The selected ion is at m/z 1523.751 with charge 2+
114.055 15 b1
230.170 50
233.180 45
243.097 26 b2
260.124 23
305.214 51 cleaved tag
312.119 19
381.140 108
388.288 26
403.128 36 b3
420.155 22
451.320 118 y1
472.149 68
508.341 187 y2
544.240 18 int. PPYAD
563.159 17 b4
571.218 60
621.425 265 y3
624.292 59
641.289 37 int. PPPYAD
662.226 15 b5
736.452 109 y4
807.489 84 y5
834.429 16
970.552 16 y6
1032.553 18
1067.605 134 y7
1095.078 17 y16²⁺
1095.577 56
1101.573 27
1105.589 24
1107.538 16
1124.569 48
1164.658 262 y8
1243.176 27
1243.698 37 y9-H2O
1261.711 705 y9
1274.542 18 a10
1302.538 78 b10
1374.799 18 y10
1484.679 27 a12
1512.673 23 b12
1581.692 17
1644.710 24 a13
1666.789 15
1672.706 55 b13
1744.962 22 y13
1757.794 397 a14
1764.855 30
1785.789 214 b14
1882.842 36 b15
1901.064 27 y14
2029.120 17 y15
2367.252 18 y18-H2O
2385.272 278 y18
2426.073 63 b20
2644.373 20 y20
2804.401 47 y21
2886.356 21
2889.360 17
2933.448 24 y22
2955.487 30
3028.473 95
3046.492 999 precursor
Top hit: [Acetyl]-AEC[Carbamidomethyl]C[Carbamidomethyl]VPVC[Carbamidomethyl]QRPIC[Carbamidomethyl]IPPPYADLGK[TMTpro]
Certainty: 99%
PTMs: acetylation on the N-terminus, carbamidomethylation on C3, carbamidomethylation on C4, carbamidomethylation on C8, carbamidomethylation on C13 and a TMTpro tag on K23
Formula: C126[13C]7H213N33[15N]2O38S4
Theoretical neutral mass: 3045.4869 Da
Explained intensity: 83%
Cleavages seen: 20 of 22
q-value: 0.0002
Protein match: Non-selective voltage-gated ion channel VDAC2 (Vdac2, P81155)
Position in protein: 2-24
Taxon: Rattus norvegicus
Residues whose order the peaks leave open: P6-V7, P11-I12

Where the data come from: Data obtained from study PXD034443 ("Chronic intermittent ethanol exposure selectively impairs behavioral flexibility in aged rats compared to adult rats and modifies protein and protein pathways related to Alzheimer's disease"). Organism: Rattus norvegicus. Sample details: material: hippocampus; time: aged (70 weeks old at start); tmt mix: ethanol gavage and water gavage rats; fraction: 24. Protein digestion was performed with trypsin. Instrument of acquisition: Q Exactive HF.